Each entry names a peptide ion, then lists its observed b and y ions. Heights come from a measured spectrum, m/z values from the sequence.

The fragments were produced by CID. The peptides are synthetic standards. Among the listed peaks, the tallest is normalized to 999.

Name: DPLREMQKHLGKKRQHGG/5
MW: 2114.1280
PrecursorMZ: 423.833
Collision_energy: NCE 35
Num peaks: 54
133.061 21 y2
185.431 110 y5^3
213.087 45 b2
228.130 1 y6^3
241.640 39 b4^2
270.120 16 y3
277.643 6 y5^2
289.835 12 y8^3
306.161 19 b5^2
326.171 20 b3
327.530 203 y9^3
341.691 14 y6^2
371.681 18 b6^2
373.216 427 y10^3
379.194 40 b9^3
398.178 39 y4
415.914 86 y11^3
416.889 999 b10^3
434.249 102 y8^2
435.711 26 b7^2
435.896 26 b11^3
458.601 61 y12^3
482.272 77 b4
490.791 169 y9^2
502.281 177 y13^3
521.293 44 b13^3
545.295 121 y14^3
554.279 14 y5
559.320 203 y10^2
568.287 33 b9^2
573.326 3 b14^3
597.329 28 y15^3
611.315 45 b5
616.012 3 b15^3
623.368 23 y11^2
624.830 6 b10^2
635.023 4 y16^3
653.340 1 b11^2
661.699 2 b16^3
667.374 1 y17^3
680.706 1 b17^3
682.374 6 y6
687.397 4 y12^2
717.388 1 b12^2
742.355 7 b6
752.918 1 y13^2
781.435 1 b13^2
810.469 1 y7
867.491 2 y8
870.414 15 b7
895.489 1 y15^2
923.515 1 b15^2
980.575 1 y9
998.509 3 b8

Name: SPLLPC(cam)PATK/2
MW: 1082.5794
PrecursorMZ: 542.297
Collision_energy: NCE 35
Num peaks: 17
185.092 12 b2
248.160 3 y2
298.176 193 b3
337.171 62 y6^2
411.260 432 b4
416.250 24 y4
450.255 24 y8^2
498.781 39 y9^2
508.313 6 b5
576.281 9 y5
668.344 14 b6
673.334 999 y6
765.396 1 b7
786.418 101 y7
836.433 5 b8
899.502 43 y8
937.481 13 b9

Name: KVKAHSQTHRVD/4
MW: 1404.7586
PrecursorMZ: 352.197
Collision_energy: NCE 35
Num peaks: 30
114.589 1 b2^2
134.045 19 y1
176.096 6 y4^3
178.636 3 b3^2
228.171 29 b2
233.113 33 y2
260.489 8 b7^3
263.640 49 y4^2
282.684 39 b5^2
294.171 13 b8^3
314.164 17 y5^2
326.200 34 b6^2
327.162 91 y8^3
378.193 20 y6^2
389.214 97 y3
390.230 16 b7^2
393.539 113 y10^3
421.709 234 y7^2
424.914 39 b11^3
426.562 999 y11^3
490.239 40 y8^2
509.283 9 b9^2
525.757 166 y9^2
526.273 119 y4
564.362 1 b5
587.334 11 b10^2
589.805 48 y10^2
627.321 19 y5
651.394 4 b6
755.379 5 y6

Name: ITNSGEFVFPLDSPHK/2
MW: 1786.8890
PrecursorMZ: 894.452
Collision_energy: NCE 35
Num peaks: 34
284.172 20 y2
329.182 6 b3
381.224 47 y3
416.214 15 b4
468.257 122 y4
473.235 20 b5
520.282 16 y9^2
583.283 62 y5
602.278 53 b6
658.338 6 y11^2
686.848 28 y12^2
696.367 33 y6
730.364 34 y13^2
749.346 43 b7
787.386 199 y14^2
793.420 991 y7
821.399 49 b15^2
837.910 53 y15^2
848.415 154 b8
940.489 999 y8
995.483 202 b9
1039.557 299 y9
1092.536 8 b10
1186.625 310 y10
1205.620 22 b11
1315.668 60 y11
1320.647 94 b12
1372.690 94 y12
1407.679 29 b13
1459.722 37 y13
1504.732 4 b14
1573.765 17 y14
1641.791 14 b15
1674.812 1 y15

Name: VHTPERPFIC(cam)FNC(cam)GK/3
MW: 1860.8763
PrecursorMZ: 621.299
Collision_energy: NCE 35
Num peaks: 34
182.586 1 y3^2
204.134 4 y2
218.121 2 b4^2
237.135 314 b2
239.608 33 y4^2
313.142 3 y5^2
338.182 93 b3
360.693 1 b6^2
364.165 15 y3
393.157 8 y6^2
409.219 3 b7^2
435.235 2 b4
449.699 8 y7^2
478.208 12 y4
523.233 6 y8^2
539.296 9 b9^2
564.278 14 b5
571.760 18 y9^2
625.276 12 y5
649.810 29 y10^2
692.845 6 b11^2
714.332 19 y11^2
720.379 34 b6
785.307 75 y6
813.382 999 y13^2
817.432 9 b7
829.882 5 b13^2
881.911 6 y14^2
898.391 7 y7
964.500 24 b8
1045.459 2 y8
1077.584 5 b9
1142.512 12 y9
1298.613 2 y10

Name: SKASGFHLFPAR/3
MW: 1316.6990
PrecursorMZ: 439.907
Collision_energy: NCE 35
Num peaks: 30
172.108 7 y3^2
175.119 15 y1
216.116 123 b5^2
216.134 123 b2
245.642 4 y4^2
246.156 4 y2
287.171 27 b3
302.184 9 y5^2
343.209 158 y3
358.180 210 b7^2
370.714 91 y6^2
374.203 4 b4
414.722 145 b8^2
431.225 13 b5
472.759 39 y8^2
488.256 62 b9^2
490.277 273 y4
516.275 201 y9^2
536.782 11 b10^2
551.793 999 y10^2
572.301 15 b11^2
578.293 31 b6
603.361 170 y5
615.841 8 y11^2
715.352 56 b7
740.420 15 y6
828.436 4 b8
887.489 1 y7
944.510 1 y8
975.505 1 b9

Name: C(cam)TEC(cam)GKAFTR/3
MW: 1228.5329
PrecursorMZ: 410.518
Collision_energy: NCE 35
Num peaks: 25
138.587 5 y2^2
175.119 92 y1
212.121 37 y3^2
247.640 45 y4^2
262.086 125 b2
276.167 91 y2
311.687 48 y5^2
340.198 203 y6^2
368.641 58 b6^2
391.128 161 b3
420.213 395 y7^2
423.235 194 y3
477.694 58 b8^2
484.735 999 y8^2
494.272 303 y4
528.218 59 b9^2
535.258 430 y9^2
551.159 81 b4
608.180 28 b5
622.367 23 y5
679.389 13 y6
736.275 16 b6
807.312 2 b7
839.419 2 y7
954.381 1 b8

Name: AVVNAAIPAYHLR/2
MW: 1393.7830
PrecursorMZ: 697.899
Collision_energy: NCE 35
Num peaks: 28
270.181 8 b3
288.203 23 y2
378.711 3 y6^2
384.224 9 b4
425.262 29 y3
435.253 1 y7^2
455.261 54 b5
470.772 7 y8^2
506.290 10 y9^2
526.298 101 b6
554.301 1 b11^2
563.312 55 y10^2
588.325 24 y4
612.846 134 y11^2
639.382 164 b7
659.362 11 y5
662.380 7 y12^2
736.435 2 b8
756.415 999 y6
807.472 6 b9
869.499 192 y7
940.536 202 y8
970.536 11 b10
1011.573 54 y9
1107.595 13 b11
1125.616 33 y10
1220.679 17 b12
1224.685 10 y11

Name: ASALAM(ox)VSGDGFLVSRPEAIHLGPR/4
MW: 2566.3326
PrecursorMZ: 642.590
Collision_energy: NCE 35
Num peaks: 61
230.114 29 b3
255.157 4 y7^3
272.172 13 y2
290.172 14 y5^2
298.171 29 y8^3
329.193 29 y3
330.522 5 y9^3
343.198 73 b4
346.714 3 y6^2
382.232 17 y7^2
382.556 17 y10^3
411.567 17 y11^3
414.235 70 b5
442.277 30 y4
444.590 10 y12^3
482.284 36 y13^3
495.280 15 y9^2
531.307 31 y14^3
550.314 141 y15^3
561.270 69 b6
573.331 62 y10^2
579.336 24 y5
607.664 473 y17^3
616.847 228 y11^2
636.674 85 y18^3
660.339 95 b7
666.381 264 y12^2
669.697 1 y19^3
692.420 17 y6
709.362 32 b21^3
722.923 252 y13^2
742.388 999 y21^3
747.056 73 b22^3
747.371 73 b8
763.457 10 y7
766.063 7 b23^3
780.083 169 y22^3
789.901 17 b16^2
796.457 47 y14^2
804.392 128 b9
824.968 99 y15^2
832.772 20 y24^3
838.427 5 b17^2
882.481 48 y16^2
902.949 12 b18^2
910.992 150 y17^2
919.419 14 b10
938.467 1 b19^2
976.440 9 b11
989.553 35 y9
995.009 4 b20^2
1004.042 175 y19^2
1063.539 6 b21^2
1113.078 7 y21^2
1123.509 7 b12
1145.654 1 y10
1205.139 1 y23^2
1236.593 3 b13
1335.661 1 b14
1422.693 1 b15
1578.794 1 b16

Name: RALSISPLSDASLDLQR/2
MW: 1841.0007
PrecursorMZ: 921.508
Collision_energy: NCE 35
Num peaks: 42
303.178 8 y2
341.230 12 b3
416.262 517 y3
419.761 4 b8^2
428.262 21 b4
463.277 1 b9^2
520.790 3 b10^2
531.289 35 y4
541.346 51 b5
556.309 1 b11^2
559.296 6 y10^2
599.825 5 b12^2
607.822 4 y11^2
628.378 97 b6
644.373 16 y5
651.338 3 y12^2
656.367 4 b13^2
713.880 7 b14^2
725.430 5 b7
731.405 28 y6
751.396 4 y14^2
770.422 8 b15^2
802.442 999 y7
807.938 3 y15^2
834.452 7 b16^2
838.515 55 b8
925.547 17 b9
1004.501 24 y9
1040.573 996 b10
1111.611 52 b11
1117.585 10 y10
1198.643 43 b12
1214.638 121 y11
1301.670 83 y12
1311.727 51 b13
1414.754 18 y13
1426.754 733 b14
1501.786 23 y14
1539.838 39 b15
1614.870 18 y15
1667.896 96 b16
1685.907 51 y16

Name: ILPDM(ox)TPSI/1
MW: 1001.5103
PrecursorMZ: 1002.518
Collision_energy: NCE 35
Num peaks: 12
316.187 10 y3
324.228 1 b3
417.234 16 y4
439.255 2 b4
564.270 15 y5
586.291 13 b5
679.297 2 y6
687.338 161 b6
776.349 999 y7
784.391 4 b7
871.423 19 b8
889.434 21 y8

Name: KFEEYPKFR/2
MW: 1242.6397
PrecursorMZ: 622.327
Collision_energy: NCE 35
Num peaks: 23
175.119 4 y1
274.171 6 y4^2
276.171 68 b2
322.187 33 y2
349.163 1 b5^2
355.703 8 y5^2
397.690 1 b6^2
405.213 53 b3
420.224 30 y6^2
450.282 31 y3
484.745 81 y7^2
534.256 67 b4
535.271 20 b8^2
547.335 471 y4
558.280 999 y8^2
697.319 113 b5
710.398 402 y5
794.372 13 b6
839.441 337 y6
922.467 22 b7
968.484 561 y7
1069.535 40 b8
1115.552 423 y8

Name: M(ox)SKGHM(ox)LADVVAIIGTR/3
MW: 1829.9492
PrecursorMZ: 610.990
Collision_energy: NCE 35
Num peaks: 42
175.119 12 y1
223.640 13 y4^2
235.075 30 b2
276.167 102 y2
279.129 36 b5^2
280.182 11 y5^2
333.188 336 y3
352.646 94 b6^2
363.170 40 b3
365.235 30 y7^2
409.188 126 b7^2
420.191 61 b4
444.707 177 b8^2
446.272 361 y4
472.282 22 y9^2
502.220 500 b9^2
551.755 999 b10^2
557.250 104 b5
559.356 491 y5
564.343 80 y11^2
601.289 957 b11^2
630.393 659 y6
636.807 738 b12^2
637.860 82 y12^2
693.349 375 b13^2
704.285 79 b6
706.390 43 y13^2
729.462 554 y7
734.901 37 y14^2
749.891 440 b14^2
778.402 261 b15^2
817.370 21 b7
828.530 316 y8
828.926 316 b16^2
842.464 26 y16^2
888.407 34 b8
943.557 207 y9
1003.434 33 b9
1014.594 68 y10
1102.502 17 b10
1127.678 20 y11
1272.608 5 b12